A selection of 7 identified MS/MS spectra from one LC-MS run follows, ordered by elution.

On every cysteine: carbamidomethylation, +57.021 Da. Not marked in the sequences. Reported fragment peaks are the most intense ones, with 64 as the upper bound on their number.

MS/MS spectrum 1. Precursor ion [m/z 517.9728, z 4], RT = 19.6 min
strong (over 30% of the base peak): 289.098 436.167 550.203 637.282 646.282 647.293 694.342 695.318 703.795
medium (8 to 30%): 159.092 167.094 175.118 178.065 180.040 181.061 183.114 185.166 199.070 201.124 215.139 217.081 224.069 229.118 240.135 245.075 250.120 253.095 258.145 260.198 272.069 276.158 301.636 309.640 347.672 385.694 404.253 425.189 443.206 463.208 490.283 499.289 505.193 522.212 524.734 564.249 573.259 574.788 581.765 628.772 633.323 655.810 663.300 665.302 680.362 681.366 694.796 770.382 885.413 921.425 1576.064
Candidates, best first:
1) CQFNIDENYDHNDKEK (near certain, 99%)
Assignments:
- 201.124: internal-ID-28
- 217.081: internal-DE-28
- 229.118: internal-ID
- 245.075: internal-DE
- 253.095: internal-DH
- 258.145: y2-18
- 272.069: b2-17
- 276.158: y2
- 289.098: b2
- 385.694: y6(2+)
- 404.253: y3
- 436.167: b3
- 443.206: y7(2+)
- 522.212: a4
- 524.734: y8(2+)
- 550.203: b4
- 581.765: y9(2+)
- 633.323: y5
- 637.282: y10-18(2+)
- 646.282: y10(2+)
- 663.300: b5
- 694.796: y11-18(2+)
- 703.795: y11(2+)
- 770.382: y6
- 885.413: y7

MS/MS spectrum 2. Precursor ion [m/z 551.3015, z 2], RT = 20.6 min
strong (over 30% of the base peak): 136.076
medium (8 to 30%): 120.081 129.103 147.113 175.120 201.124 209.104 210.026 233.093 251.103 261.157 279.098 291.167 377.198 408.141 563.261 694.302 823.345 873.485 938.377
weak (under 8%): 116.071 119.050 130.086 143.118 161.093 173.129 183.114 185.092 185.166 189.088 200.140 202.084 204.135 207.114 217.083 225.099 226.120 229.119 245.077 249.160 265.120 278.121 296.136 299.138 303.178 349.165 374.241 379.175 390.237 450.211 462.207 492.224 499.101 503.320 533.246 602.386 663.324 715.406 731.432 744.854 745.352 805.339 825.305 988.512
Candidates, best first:
1) LDGTNNLINK (very likely, 90%)
Assignments:
- 129.103: y1-18
- 130.086: y1-17
- 147.113: y1
- 201.124: a2
- 229.119: b2
- 261.157: y2
- 374.241: y3
- 715.406: y6
- 873.485: y8
- 988.512: y9
Another precursor seems to contribute: YDEMADAMR, charge 2, m/z 551.22; its peaks: y1 175.120, b2 279.098, y3 377.198, b3 408.141, y4 492.224, y5 563.261, y6 694.302, y7 823.345, y8 938.377

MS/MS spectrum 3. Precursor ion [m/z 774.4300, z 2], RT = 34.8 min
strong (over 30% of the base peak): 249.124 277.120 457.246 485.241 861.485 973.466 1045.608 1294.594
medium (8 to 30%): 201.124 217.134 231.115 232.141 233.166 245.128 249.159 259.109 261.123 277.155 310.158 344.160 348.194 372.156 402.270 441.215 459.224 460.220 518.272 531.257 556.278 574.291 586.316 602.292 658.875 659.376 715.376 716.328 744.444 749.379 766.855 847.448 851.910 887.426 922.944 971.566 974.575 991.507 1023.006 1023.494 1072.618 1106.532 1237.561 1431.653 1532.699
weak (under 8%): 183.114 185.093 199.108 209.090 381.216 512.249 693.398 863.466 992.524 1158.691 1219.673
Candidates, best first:
1) EPYLALPAYQAAIK (very likely, 90%)
Assignments:
- 199.108: a2
- 209.090: b2-18
- 348.194: internal-YLA
- 372.156: b3-18
- 402.270: y4
- 460.220: internal-PAYQ
- 485.241: b4-18
- 531.257: internal-PAYQA
- 556.278: b5-18
- 574.291: b5
- 602.292: internal-PAYQAA
- 693.398: y6
- 861.485: y8
- 974.575: y9
- 1045.608: y10
- 1158.691: y11

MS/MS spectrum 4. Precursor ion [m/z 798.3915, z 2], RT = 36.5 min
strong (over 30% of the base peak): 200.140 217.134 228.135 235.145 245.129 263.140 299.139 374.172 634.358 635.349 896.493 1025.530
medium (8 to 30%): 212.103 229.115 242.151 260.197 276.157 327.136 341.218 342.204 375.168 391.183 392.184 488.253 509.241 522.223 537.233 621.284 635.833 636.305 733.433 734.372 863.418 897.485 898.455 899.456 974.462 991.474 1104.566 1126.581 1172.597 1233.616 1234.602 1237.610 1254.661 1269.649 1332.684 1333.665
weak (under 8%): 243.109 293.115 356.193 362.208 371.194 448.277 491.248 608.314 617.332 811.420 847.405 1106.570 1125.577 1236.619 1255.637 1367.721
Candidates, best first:
1) YYPFEYVPNYIK (very likely, 90%)
Assignments:
- 260.197: y2
- 299.139: a2
- 327.136: b2
- 374.172: internal-PFE
- 375.168: internal-PNY
- 392.184: internal-EYV
- 488.253: internal-PNYI
- 537.233: internal-YPFE
- 617.332: y5-17
- 634.358: y5
- 636.305: internal-PFEYV
- 733.433: y6
- 896.493: y7
- 1025.530: y8
- 1172.597: y9
- 1269.649: y10
Another precursor seems to contribute: VYVELQELVMDEK, charge 2, m/z 797.91; its peaks: b2 263.140, y2 276.157, b3 362.208, y3 391.183, b4 491.248, y4 522.223, y6 734.372, y7 863.418, y8 991.474, y9 1104.566

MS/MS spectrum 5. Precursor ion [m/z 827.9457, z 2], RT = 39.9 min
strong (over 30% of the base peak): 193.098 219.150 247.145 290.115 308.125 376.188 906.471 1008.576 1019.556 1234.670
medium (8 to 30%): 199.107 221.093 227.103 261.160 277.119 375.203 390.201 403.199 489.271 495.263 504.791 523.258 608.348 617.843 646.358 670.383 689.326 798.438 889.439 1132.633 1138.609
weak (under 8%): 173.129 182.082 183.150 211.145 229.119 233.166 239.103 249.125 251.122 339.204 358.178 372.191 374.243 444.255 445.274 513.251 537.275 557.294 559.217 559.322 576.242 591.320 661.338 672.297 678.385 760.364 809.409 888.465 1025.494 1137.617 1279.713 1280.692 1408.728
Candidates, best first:
1) FVEFLLPYSNNIAK (near certain, 99%)
Assignments:
- 219.150: a2
- 247.145: b2
- 358.178: b3-18
- 372.191: internal-EFL-18
- 374.243: internal-FLL
- 376.188: b3
- 390.201: internal-EFL
- 445.274: y4
- 489.271: internal-VEFL
- 495.263: a4
- 523.258: b4
- 559.322: y5
- 576.242: internal-PYSNN
- 646.358: y6
- 689.326: internal-PYSNNI
- 809.409: y7
- 888.465: y8-18
- 889.439: y8-17
- 906.471: y8
- 1019.556: y9
- 1132.633: y10
- 1279.713: y11
- 1408.728: y12

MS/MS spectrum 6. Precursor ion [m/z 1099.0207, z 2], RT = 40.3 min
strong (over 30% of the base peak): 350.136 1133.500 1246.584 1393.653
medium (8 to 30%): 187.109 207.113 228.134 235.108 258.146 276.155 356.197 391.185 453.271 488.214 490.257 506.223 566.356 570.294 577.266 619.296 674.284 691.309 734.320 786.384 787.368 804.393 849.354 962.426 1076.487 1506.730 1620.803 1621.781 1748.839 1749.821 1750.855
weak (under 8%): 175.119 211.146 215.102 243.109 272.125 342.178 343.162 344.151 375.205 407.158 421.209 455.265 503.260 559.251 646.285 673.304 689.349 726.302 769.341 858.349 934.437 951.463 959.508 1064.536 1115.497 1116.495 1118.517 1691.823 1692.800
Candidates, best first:
1) SFDVGANLFIGNLDDEVDEK (near certain, 99%)
Assignments:
- 187.109: internal-DV-28
- 207.113: a2
- 215.102: internal-DV
- 228.134: internal-NL
- 235.108: b2
- 243.109: internal-GAN
- 258.146: y2-18
- 272.125: internal-DVG
- 276.155: y2
- 342.178: internal-VGAN
- 343.162: internal-NLD
- 350.136: b3
- 356.197: internal-GANL
- 375.205: internal-NLF
- 391.185: y3
- 488.214: b5-18
- 490.257: y4
- 506.223: b5
- 559.251: b6-18
- 577.266: b6
- 619.296: y5
- 673.304: b7-18
- 674.284: b7-17
- 691.309: b7
- 734.320: y6
- 786.384: b8-18
- 787.368: b8-17
- 804.393: b8
- 849.354: y7
- 934.437: b9-17
- 951.463: b9
- 962.426: y8
- 1064.536: b10
- 1076.487: y9
- 1115.497: y10-18
- 1133.500: y10
- 1246.584: y11
- 1393.653: y12
- 1506.730: y13
- 1620.803: y14
- 1691.823: y15
- 1748.839: y16

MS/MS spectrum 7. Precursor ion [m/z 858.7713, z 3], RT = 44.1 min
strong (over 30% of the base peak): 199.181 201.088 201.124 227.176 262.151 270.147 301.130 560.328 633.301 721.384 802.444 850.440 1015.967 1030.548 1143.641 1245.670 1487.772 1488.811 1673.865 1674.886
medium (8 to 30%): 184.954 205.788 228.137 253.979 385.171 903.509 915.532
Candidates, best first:
1) ILDNSMNIWNETIDIEIHYIK (very likely, 90%)
Assignments:
- 199.181: a2
- 227.176: b2
- 301.130: internal-WN
- 560.328: y4
- 802.444: y6
- 915.532: y7
- 1030.548: y8
- 1143.641: y9
- 1487.772: y12
- 1673.865: y13

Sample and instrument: Experimental condition: organism: Plasmodium falciparum; strain: NF54; extract: streptavidin pull-down of biotinylated proteins; method: nanoLC-MS/MS Orbitrap Exploris 480 DDA positive mode. Proteins were cut into peptides with trypsin. Fragmentation used: HCD.